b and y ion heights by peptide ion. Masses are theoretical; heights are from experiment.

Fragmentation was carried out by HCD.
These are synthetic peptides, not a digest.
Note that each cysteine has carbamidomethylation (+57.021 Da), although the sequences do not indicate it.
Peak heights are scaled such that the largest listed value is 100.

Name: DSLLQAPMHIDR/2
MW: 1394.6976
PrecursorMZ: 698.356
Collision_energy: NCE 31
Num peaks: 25
175.119 13 y1
203.066 9 b2
290.146 6 y2
316.150 39 b3
384.695 6 y6^2
403.230 5 y3
420.213 5 y7^2
429.234 15 b4
484.243 4 y8^2
540.289 9 y4
540.785 12 y9^2
557.293 3 b5
597.327 4 y10^2
611.300 2 b11^2
628.330 6 b6
640.843 2 y11^2
671.329 4 y5
768.382 100 y6
839.419 73 y7
967.478 69 y8
993.482 2 b9
1080.562 23 y9
1106.566 1 b10
1193.646 2 y10
1221.593 2 b11

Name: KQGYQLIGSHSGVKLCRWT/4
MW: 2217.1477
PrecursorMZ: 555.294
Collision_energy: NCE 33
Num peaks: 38
120.066 4 y1
257.161 3 b2
303.156 10 b5^2
314.182 1 b3
359.698 2 b6^2
368.184 2 y5^2
415.217 5 y10^3
432.231 3 y6^2
444.228 3 y11^3
462.246 6 y3
463.235 8 y12^3
477.246 9 b4
495.272 4 b14^3
500.930 7 y13^3
510.276 3 y8^2
538.624 1 y14^3
553.792 13 y9^2
581.310 1 y15^3
600.312 1 b11^2
605.304 28 b5
628.823 2 b12^2
654.672 1 y17^3
665.838 10 y11^2
678.357 2 b13^2
694.349 100 y12^2
697.358 2 y18^3
700.370 3 b18^3
718.388 29 b6
735.361 12 y5
742.404 5 b14^2
750.891 41 y13^2
807.433 14 y14^2
831.472 1 b7
863.456 13 y6
871.462 2 y15^2
962.524 1 y7
1019.545 7 y8
1106.578 8 y9

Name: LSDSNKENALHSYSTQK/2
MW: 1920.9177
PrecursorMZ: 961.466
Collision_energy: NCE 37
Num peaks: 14
147.113 42 y1
201.123 39 b2
275.171 42 y2
376.219 64 y3
463.251 100 y4
626.314 61 y5
713.346 88 y6
850.405 75 y7
888.406 25 b8
888.413 25 b16^2
963.489 43 y8
1072.527 32 b10
1148.569 37 y10
1277.612 45 y11